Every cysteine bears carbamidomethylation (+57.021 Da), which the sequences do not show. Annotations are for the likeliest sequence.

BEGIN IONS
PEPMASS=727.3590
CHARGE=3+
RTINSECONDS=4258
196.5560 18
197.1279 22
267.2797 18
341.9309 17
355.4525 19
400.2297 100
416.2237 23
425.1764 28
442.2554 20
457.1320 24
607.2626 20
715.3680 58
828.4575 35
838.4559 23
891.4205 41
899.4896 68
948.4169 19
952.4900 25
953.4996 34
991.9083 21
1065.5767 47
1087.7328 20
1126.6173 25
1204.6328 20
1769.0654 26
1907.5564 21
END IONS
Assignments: 400.2297 y3 +PQR; 838.4559 b7; 952.4900 b8 +N; 1065.5767 b9 +I
Ranking:
1. RAPVIWDNIHANDYDPQR (0.60)

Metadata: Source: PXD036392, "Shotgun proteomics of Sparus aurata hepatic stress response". In terms of species, the sample is from Sparus aurata. Conditions of this sample: material: liver; trial: overcrowding; time: 54 days. Enzyme: trypsin. Data were collected on Q Exactive.